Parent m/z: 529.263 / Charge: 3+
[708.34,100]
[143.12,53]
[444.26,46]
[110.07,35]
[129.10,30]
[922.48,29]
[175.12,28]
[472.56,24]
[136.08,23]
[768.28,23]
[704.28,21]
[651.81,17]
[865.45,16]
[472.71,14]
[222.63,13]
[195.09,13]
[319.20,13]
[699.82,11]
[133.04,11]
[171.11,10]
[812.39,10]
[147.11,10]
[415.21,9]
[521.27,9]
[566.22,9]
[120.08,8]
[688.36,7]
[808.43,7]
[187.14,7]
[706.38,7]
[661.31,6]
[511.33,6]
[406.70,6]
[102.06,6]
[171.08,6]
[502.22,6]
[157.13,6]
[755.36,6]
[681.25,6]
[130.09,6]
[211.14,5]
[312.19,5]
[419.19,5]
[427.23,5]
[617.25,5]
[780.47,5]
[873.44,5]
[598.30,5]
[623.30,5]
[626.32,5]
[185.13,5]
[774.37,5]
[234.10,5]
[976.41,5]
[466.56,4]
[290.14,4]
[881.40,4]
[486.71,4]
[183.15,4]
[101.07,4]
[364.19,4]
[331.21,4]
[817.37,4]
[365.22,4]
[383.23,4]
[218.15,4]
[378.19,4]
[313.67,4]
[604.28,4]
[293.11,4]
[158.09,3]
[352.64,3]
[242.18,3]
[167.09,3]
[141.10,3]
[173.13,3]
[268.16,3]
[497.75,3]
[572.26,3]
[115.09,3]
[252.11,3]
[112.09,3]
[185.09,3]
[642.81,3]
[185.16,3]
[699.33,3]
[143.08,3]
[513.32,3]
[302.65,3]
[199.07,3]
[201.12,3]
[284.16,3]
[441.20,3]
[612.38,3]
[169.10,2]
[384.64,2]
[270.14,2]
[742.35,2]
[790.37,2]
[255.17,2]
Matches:
#1 GLP[+15.9949]GLRGEEGC[+57.0215]P[+15.9949]GVR, 90%
Mods: oxidation on P3, carbamidomethylation on C11 and oxidation on P12 | Calculated mass: 1584.7678 Da | Share of listed intensity explained: 42% | Protein: Collagen alpha-4(VI) chain (Col6a4, A2AX52) | Position in protein: 1450-1464 | Taxon: Mus musculus | Residues whose order the peaks leave open: G1-L2, L5-R6, G7-E9, G13-V14
Assigned peaks: Imm-E = 102.06, Imm-R-NH3 = 112.09, Imm-C(cam) = 133.04, a2 = 143.12, y1-NH3 = 158.09, b2 = 171.11, y1 = 175.12, y4^2 = 222.63, internal P[+15.9949]GV = 270.14, b3 = 284.16, y5^2 = 302.65, y3 = 331.21, y4-NH3 = 427.23, y4 = 444.26, y13^3 = 472.56, y5 = 604.28, y11^2 = 623.30, internal P[+15.9949]GLRGE = 626.32, y12-H2O^2 = 642.81, y12^2 = 651.81, y6 = 661.31, y13-H2O^2 = 699.33, y13-NH3^2 = 699.82, y13^2 = 708.34, y9 = 976.41

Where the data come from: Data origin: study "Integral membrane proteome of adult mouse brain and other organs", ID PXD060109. The sample analysed here came from Mus musculus. The sample: genotype: wild type; material: intestine; extract: integral membrane fraction (carbonate-extracted); time: adult. Enzyme: trypsin.